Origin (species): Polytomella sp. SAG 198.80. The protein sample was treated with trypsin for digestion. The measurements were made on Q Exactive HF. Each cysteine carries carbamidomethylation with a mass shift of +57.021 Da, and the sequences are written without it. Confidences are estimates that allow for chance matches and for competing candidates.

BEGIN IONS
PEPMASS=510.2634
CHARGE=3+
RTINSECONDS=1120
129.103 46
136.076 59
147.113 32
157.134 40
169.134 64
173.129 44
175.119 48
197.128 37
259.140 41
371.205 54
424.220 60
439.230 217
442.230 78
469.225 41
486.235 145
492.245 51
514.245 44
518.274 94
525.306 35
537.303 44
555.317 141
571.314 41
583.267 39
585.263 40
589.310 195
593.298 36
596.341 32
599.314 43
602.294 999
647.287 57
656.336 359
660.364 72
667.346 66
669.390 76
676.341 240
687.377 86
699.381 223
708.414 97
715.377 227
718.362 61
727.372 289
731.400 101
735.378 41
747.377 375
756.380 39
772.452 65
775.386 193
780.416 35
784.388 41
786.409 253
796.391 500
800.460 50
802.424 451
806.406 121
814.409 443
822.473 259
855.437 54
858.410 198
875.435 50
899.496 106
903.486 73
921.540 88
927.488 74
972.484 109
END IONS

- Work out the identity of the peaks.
  175.12: y1 +R
439.23: y3 +YT
602.29: y4 +Y
715.38: y5 +I
486.24: b4
599.31: b5 +L
656.34: b6 +G
727.37: b7 +A
814.41: b8 +S
927.49: b9 +I
259.14: y2-17
585.26: y4-17
855.44: y7-18
796.39: b8-18
699.38: a7
786.41: a8
899.50: a9
136.08: imm. Y

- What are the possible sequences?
  ERAELGASIYYTR
How sure: secure

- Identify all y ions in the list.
  y1, y3, y4 and y5.

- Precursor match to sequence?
  Calculated m/z 510.2633 implies an error of +0.1 ppm.

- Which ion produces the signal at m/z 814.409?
  The ion at m/z 814.409 is b8, corresponding to the first 8 residues (ERAELGAS), charge 1+.